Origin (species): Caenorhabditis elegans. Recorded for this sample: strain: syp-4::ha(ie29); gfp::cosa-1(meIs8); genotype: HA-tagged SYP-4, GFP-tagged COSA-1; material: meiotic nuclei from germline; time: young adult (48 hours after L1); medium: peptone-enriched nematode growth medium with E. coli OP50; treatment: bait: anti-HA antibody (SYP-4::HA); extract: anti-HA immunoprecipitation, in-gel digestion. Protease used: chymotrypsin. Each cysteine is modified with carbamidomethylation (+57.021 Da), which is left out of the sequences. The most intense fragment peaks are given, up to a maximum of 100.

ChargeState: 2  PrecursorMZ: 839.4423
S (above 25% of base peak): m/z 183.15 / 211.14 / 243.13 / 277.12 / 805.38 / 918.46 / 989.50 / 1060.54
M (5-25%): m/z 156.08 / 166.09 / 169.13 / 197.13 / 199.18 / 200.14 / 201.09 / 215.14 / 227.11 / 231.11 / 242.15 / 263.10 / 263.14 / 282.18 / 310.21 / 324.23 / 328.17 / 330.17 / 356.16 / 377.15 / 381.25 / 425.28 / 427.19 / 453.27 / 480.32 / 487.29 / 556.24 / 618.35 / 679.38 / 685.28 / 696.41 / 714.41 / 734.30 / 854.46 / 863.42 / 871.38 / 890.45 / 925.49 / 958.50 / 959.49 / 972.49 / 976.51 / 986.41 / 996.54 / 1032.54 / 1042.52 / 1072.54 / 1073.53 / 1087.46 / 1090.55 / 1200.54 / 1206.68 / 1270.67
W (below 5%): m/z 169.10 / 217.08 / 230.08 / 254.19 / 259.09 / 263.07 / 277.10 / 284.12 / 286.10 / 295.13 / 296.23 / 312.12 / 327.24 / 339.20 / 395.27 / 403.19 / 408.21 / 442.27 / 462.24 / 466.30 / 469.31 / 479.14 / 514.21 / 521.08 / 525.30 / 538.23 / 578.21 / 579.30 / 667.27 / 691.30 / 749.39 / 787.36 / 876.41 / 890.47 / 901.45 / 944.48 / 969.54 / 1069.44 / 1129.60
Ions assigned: 166.09: y1; 295.13: y2; 408.21: y3; 618.35: y5; 327.24: b3; 442.27: b4; 805.38: b7; 403.19: b7 2+; 918.46: b8; 989.50: b9; 1060.54: b10; 579.30: b11 2+; 1270.67: b12; 277.12: y2-H2O; 211.14: b2-NH3; 310.21: b3-NH3; 525.30: b5-CH4SO; 787.36: b7-H2O; 854.46: b8-CH4SO; 925.49: b9-CH4SO; 996.54: b10-CH4SO; 1042.52: b10-H2O; 1206.68: b12-CH4SO; 890.47: a8; 1032.54: a10; 282.18: internal API; 324.23: internal PII; 330.17: internal SEI; 395.27: internal APII; 453.27: internal PIIE; 479.14: internal DM[Oxidation]SE
Peptide matches:
* KVVDM[Oxidation]SEIAAPIIEF (confidence 0.99)
Elemental formula: C76H124N16O24S; Source protein: Serum response factor-binding protein 1 (CELE_F18C12.3, G5EFM7); Position in protein: 40-54; Organism: Caenorhabditis elegans; Order taken from the database: K1-V3, M5-E7